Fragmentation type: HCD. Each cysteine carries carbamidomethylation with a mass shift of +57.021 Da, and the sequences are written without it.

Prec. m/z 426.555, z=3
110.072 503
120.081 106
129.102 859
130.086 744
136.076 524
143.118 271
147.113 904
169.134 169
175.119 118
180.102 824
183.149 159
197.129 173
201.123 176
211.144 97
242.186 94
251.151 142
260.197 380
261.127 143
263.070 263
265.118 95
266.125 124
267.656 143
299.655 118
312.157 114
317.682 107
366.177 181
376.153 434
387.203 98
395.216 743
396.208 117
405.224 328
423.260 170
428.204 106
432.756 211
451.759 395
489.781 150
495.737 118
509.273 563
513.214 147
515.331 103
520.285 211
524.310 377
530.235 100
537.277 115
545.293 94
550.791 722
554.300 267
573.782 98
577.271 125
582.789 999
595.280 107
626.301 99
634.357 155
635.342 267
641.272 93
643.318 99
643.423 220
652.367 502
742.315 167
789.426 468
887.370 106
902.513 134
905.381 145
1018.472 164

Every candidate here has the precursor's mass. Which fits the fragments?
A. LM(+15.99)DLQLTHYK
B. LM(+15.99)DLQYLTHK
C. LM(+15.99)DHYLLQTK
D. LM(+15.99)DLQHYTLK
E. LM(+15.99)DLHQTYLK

Answer: E

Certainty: 99%
Ion assignments:
- y1, 147.113
- y2, 260.197
- y3, 423.260
- y4, 524.310
- y5, 652.367
- y6, 789.426
- y6^2, 395.216
- y7, 902.513
- y7^2, 451.759
- y8^2, 509.273
- y9^2, 582.789
- b2, 261.127
- b3, 376.153
- b5, 626.301
- b7^2, 428.204
- b8, 1018.472
- y1-H2O, 129.102
- y1-NH3, 130.086
- y2-H2O, 242.186
- y5-H2O, 634.357
- y5-NH3, 635.342
- y5-H2O^2, 317.682
- y9-CH4SO^2, 550.791
- y9-H2O^2, 573.782
- b2-CH4SO, 197.129
- b3-CH4SO, 312.157
- prec-CH4SO^3, 405.224
- int LH, 251.151
- int M(+15.99)D, 263.070
- int TY, 265.118
- int HQ, 266.125
- int DLH, 366.177
- int M(+15.99)DLH, 513.214
- int HQTY, 530.235
- imm(H), 110.072
- imm(Y), 136.076